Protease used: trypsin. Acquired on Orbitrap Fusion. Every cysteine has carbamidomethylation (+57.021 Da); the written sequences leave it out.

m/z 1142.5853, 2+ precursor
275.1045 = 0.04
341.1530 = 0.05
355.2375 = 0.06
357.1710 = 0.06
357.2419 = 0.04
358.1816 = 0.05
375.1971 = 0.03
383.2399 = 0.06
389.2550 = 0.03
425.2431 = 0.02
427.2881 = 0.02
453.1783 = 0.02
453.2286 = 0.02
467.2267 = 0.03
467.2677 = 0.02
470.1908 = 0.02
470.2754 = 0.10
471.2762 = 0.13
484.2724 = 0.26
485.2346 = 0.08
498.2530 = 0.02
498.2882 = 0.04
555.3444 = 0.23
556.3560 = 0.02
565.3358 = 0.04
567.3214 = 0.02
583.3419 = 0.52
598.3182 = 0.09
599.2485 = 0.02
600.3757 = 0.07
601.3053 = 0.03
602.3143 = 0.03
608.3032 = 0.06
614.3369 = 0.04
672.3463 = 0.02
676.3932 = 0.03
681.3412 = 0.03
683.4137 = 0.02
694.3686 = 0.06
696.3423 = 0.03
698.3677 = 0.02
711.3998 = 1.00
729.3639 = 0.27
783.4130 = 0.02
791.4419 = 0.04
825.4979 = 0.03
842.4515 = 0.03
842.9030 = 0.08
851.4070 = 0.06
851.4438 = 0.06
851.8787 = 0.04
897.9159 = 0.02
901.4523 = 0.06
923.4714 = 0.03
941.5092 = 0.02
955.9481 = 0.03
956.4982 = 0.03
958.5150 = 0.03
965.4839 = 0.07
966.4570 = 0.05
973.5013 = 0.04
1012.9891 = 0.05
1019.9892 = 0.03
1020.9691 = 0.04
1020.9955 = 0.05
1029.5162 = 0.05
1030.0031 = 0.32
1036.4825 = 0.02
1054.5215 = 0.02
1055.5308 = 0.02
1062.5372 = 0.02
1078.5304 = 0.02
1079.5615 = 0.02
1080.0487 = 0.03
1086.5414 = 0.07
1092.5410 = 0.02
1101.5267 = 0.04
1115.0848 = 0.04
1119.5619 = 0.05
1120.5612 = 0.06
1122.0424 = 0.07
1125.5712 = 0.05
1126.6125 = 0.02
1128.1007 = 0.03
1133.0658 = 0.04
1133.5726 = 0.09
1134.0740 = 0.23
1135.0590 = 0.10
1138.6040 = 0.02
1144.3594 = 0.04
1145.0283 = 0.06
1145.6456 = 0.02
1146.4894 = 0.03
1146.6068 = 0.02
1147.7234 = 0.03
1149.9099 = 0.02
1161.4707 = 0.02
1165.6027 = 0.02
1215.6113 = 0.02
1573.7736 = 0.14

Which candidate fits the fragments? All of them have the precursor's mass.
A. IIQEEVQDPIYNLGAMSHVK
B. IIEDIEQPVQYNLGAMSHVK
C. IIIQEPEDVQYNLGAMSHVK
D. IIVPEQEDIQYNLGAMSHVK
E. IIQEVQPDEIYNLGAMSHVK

Select E (IIQEVQPDEIYNLGAMSHVK). Matched b and y fragment ions: 14 for A, 11 for B, 11 for C, 11 for D and 20 for E.

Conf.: firm, 99%
Fragment matches: 383.2399 (y3) | 470.2754 (y4) | 601.3053 (y5) | 672.3463 (y6) | 729.3639 (y7) | 842.4515 (y8) | 956.4982 (y9) | 1119.5619 (y10) | 681.3412 (y12 2+) | 1573.7736 (y14) | 851.4070 (y15 2+) | 965.4839 (y17 2+) | 1029.5162 (y18 2+) | 355.2375 (b3) | 484.2724 (b4) | 583.3419 (b5) | 711.3998 (b6) | 923.4714 (b8) | 1165.6027 (b10) | 1019.9892 (b18 2+) | 1101.5267 (y10-H2O) | 1215.6113 (y11-NH3) | 608.3032 (y11-NH3 2+) | 842.9030 (y15-NH3 2+) | 1020.9955 (y18-NH3 2+) | 565.3358 (b5-H2O) | 694.3686 (b6-NH3) | 791.4419 (b7-NH3) | 555.3444 (a5) | 1133.5726 (p-H2O 2+) | 1134.0740 (p-NH3 2+) | 485.2346 (internal-QEVQ) | 1120.5612 (y10 M+1)